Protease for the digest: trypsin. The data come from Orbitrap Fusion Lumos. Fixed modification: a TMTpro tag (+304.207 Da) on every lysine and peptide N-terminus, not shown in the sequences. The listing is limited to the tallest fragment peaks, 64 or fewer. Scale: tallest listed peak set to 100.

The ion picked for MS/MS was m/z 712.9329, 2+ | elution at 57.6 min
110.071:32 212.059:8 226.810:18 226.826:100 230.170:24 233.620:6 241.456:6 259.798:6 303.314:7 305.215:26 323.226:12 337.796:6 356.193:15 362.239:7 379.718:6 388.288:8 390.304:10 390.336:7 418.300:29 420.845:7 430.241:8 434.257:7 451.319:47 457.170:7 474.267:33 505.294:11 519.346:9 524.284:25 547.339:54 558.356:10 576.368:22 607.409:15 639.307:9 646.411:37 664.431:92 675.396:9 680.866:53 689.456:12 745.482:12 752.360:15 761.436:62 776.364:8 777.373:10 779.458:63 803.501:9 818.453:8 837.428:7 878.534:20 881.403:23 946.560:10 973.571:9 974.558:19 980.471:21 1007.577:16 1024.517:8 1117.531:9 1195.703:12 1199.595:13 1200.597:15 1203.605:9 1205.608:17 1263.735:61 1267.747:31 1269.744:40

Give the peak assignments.
y1 at 451.32 | y3 at 607.41 | y4 at 664.43 | y5 at 779.46 | y6 at 878.53 | y7 at 1007.58 | b1 at 418.30 | b2 at 547.34 | b3 at 646.41 | b4 at 761.44 | b5 at 818.45 | b7 at 974.56 | a1 at 390.30 | a2 at 519.35 | cleaved tag at 305.22

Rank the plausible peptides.
LEVDGGVK - 0.99

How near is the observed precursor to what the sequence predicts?
That is an error of -1.4 ppm, since the calculated m/z is 712.9339.

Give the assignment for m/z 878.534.
m/z: 878.534 | Ion: y6 | Description: the last 6 residues (VDGGVK), charge 1+

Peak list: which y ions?
y1, y3, y4, y5, y6 and y7.